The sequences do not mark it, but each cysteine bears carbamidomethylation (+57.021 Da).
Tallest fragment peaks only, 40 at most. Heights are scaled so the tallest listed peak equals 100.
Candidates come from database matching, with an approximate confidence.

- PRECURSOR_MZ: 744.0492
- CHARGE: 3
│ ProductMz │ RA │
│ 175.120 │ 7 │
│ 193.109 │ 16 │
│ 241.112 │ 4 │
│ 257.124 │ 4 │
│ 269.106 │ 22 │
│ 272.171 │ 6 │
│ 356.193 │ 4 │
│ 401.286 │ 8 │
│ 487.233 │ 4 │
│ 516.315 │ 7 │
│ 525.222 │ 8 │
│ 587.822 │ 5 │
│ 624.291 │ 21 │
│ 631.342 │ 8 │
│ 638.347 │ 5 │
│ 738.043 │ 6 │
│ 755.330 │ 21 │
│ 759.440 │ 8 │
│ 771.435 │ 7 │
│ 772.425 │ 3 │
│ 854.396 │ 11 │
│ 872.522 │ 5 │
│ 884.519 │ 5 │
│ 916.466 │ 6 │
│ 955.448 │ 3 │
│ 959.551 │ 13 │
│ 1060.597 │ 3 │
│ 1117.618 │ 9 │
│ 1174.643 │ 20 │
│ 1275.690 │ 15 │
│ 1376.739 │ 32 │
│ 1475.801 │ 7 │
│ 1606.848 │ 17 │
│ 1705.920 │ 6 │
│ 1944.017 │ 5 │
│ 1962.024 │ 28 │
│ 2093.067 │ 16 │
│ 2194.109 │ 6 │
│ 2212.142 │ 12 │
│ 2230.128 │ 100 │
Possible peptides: {"HMGAQVMVTTGGTSLKDDILR": "confident, 99%"}
Formula: C93H160N28O31S2 | Explained intensity: 87% | From protein: RNA helicase (NEMVEDRAFT_v1g167719, A7S8H2) | Location: 141-161 | Taxon: Nematostella vectensis | Observed mass: 2229.126 Da | Order not shown by the fragments: G3-Q5
Interpreted peaks: 175.120 [y1], 401.286 [y3], 516.315 [y4], 631.342 [y5], 759.440 [y6], 872.522 [y7], 959.551 [y8], 1060.597 [y9], 1117.618 [y10], 1174.643 [y11], 587.822 [y11++], 1275.690 [y12], 638.347 [y12++], 1376.739 [y13], 1475.801 [y14], 1606.848 [y15], 1705.920 [y16], 1962.024 [y19], 2093.067 [y20], 269.106 [b2], 525.222 [b5], 624.291 [b6], 755.330 [b7], 854.396 [b8], 955.448 [b9], 1944.017 [y19-H2O], 241.112 [a2], 738.043 [p-H2O+++], 2230.128 [p], 257.124 [internal GAQ], 356.193 [internal GAQV]

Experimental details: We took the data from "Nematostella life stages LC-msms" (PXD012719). The sample derives from Nematostella vectensis. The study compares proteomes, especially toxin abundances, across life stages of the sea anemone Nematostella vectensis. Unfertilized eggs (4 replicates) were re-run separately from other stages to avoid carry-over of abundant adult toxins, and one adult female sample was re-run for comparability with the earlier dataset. The proteins were cleaved with trypsin. Instrument used: Q Exactive. Multiply charged fragments may be listed at their singly charged m/z, since the data were charge-deconvoluted.